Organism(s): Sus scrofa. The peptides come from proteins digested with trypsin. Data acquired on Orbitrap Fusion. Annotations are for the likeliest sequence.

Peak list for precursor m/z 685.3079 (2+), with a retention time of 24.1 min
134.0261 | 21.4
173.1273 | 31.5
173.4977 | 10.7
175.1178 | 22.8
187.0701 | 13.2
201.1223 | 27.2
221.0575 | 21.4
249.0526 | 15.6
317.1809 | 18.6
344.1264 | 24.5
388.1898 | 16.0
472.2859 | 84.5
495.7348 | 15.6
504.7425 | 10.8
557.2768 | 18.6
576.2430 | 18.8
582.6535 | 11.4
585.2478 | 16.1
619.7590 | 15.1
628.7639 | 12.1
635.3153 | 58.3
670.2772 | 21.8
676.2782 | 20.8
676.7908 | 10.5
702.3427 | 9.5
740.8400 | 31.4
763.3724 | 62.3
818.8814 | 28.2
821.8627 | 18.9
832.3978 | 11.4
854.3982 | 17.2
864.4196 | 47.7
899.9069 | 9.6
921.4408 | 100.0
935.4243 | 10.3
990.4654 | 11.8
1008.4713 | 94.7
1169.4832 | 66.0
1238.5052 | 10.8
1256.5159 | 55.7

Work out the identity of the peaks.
{"173.1273": "a2", "175.1178": "y1", "201.1223": "b2", "221.0575": "SC(cm)-CO internal", "249.0526": "SC(cm) internal", "344.1264": "b3-H2O", "472.2859": "y4", "495.7348": "y9-H2O++", "504.7425": "y9++", "576.2430": "y10-H2O++", "585.2478": "y10++", "619.7590": "y11-H2O++", "628.7639": "y11++", "635.3153": "y5", "676.7908": "parent-NH3++", "763.3724": "y6", "864.4196": "y7", "921.4408": "y8", "990.4654": "y9-H2O", "1008.4713": "y9", "1169.4832": "y10", "1238.5052": "y11-H2O", "1256.5159": "y11"}

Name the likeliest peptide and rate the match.
ISC(cm)SGTQM(diox)PTVR
Est. probability: 90%

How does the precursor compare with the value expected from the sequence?
From the calculated m/z, 685.3080, an error of -0.1 ppm follows.

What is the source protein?
Collagen alpha-3(VI) chain (COL6A3, A0A8D0XST9), residues 1874 to 1885 (not unique: other genes encoding it, 96).